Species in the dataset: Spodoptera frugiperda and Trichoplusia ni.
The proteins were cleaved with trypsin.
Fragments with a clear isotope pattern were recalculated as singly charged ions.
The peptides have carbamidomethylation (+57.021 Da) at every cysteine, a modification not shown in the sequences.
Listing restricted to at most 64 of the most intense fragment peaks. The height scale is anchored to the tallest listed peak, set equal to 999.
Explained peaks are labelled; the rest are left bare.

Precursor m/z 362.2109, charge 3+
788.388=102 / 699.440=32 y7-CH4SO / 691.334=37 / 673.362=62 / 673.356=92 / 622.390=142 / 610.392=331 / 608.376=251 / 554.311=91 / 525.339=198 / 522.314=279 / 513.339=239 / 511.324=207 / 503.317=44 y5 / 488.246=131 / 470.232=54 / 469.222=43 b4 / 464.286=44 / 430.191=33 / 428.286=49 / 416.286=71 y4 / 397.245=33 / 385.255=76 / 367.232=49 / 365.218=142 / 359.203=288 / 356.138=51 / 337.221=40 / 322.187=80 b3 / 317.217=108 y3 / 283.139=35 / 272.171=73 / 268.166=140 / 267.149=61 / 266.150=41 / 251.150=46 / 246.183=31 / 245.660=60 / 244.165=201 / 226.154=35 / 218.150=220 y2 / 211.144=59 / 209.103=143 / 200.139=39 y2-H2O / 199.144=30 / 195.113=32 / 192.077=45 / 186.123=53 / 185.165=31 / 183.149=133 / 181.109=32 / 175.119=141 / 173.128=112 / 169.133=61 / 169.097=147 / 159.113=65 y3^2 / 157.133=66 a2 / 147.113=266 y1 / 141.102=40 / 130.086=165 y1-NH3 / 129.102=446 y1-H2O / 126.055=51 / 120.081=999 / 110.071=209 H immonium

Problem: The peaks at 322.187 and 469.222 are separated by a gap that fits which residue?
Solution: Gap of 147.035 observed, consistent with residue mass 147.035 for methionine (M) with oxidation.

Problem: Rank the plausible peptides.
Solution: LAHM[+15.9949]LSVVAK [firm, 99%]